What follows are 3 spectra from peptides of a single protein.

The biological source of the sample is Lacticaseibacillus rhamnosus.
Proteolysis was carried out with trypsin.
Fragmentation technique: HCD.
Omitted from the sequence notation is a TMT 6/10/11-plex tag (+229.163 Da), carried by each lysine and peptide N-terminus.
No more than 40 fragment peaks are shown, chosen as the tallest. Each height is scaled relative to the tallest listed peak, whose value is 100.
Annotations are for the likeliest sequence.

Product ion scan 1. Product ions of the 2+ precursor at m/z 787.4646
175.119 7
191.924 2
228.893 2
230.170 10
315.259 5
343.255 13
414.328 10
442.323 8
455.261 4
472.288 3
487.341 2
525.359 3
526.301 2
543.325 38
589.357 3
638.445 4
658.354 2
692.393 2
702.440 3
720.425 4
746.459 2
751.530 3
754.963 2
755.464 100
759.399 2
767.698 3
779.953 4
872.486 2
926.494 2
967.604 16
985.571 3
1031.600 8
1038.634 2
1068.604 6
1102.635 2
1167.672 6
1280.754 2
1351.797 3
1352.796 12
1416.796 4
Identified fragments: 175.12 = y(1) +R | 472.29 = y(4) +PSI | 543.33 = y(5) +A | 658.35 = y(6) +D | 759.40 = y(7) +T | 872.49 = y(8) +L | 985.57 = y(9) +L | 343.26 = b(1) +L | 442.32 = b(2) +V | 589.36 = b(3) +M[Oxidation] | 702.44 = b(4) +L | 1031.60 = b(7) +LTD | 1102.64 = b(8) +A | 455.26 = y(4)-NH3 | 526.30 = y(5)-NH3 | 1068.60 = y(10)-CH4SO | 1167.67 = y(11)-CH4SO | 525.36 = b(3)-CH4SO | 638.45 = b(4)-CH4SO | 751.53 = b(5)-CH4SO | 967.60 = b(7)-CH4SO | 1038.63 = b(8)-CH4SO | 315.26 = a(1) | 414.33 = a(2) | 755.46 = precursor-CH4SO++ | 230.17 = cleaved tag
Call: LVM[Oxidation]LLTDAPSIR
Match confidence: near certain, 99%

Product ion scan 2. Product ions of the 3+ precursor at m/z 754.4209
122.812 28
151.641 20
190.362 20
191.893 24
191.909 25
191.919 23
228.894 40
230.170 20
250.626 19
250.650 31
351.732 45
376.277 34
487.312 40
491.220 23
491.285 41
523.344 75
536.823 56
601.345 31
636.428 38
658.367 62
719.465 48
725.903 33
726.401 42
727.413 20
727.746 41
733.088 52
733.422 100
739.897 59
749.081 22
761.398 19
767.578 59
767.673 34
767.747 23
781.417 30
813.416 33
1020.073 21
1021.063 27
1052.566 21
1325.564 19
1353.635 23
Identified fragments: 376.28 = y(1) +K | 523.34 = y(2) +F | 636.43 = y(3) +I | 351.73 = b(2)++ +KD | 536.82 = b(6)++ | 601.35 = b(7)++ +E | 658.37 = b(8)++ +N | 739.90 = b(9)++ +Y | 813.42 = b(10)++ +M[Oxidation] | 719.47 = y(4)-CH4SO | 733.09 = precursor-CH4SO+++ | 230.17 = cleaved tag | 733.42 = precursor-CH4SO+++ iso1
Call: KDVVGDENYM[Oxidation]IFK
Match confidence: near certain, 99%

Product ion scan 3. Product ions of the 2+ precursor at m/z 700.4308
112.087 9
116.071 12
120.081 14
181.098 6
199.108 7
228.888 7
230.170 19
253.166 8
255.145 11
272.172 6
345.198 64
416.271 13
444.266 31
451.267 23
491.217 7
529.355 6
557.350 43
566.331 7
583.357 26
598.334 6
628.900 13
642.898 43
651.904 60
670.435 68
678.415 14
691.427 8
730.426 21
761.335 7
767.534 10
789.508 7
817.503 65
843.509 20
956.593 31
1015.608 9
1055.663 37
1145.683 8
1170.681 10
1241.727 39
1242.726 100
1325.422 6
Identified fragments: 116.07 = y(1) +P | 272.17 = y(2) +R | 583.36 = y(5) +PTL | 730.43 = y(6) +F | 843.51 = y(7) +L | 956.59 = y(8) +L | 1055.66 = y(9) +V | 345.20 = b(1) +D | 444.27 = b(2) +V | 557.35 = b(3) +L | 670.44 = b(4) +L | 817.50 = b(5) +F | 1015.61 = b(7) +PT | 642.90 = b(9)++ +LR | 255.15 = y(2)-NH3 | 566.33 = y(5)-NH3 | 416.27 = a(2) | 529.36 = a(3) | 789.51 = a(5) | 691.43 = precursor-H2O++ | 181.10 = int. PT-H2O | 199.11 = int. PT | 112.09 = imm(R-NH3) | 120.08 = imm(F) | 230.17 = cleaved tag
Call: DVLLFPTLRP
Match confidence: near certain, 99%

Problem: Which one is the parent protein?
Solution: Lysine--tRNA ligase (lysS, A0A6N2ZLR0).

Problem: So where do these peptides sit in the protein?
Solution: KDVVGDENYMIFK (99-111), LVMLLTDAPSIR (478-489), DVLLFPTLRP (490-499).

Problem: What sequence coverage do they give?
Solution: A total of 35 of 499 residues (7%).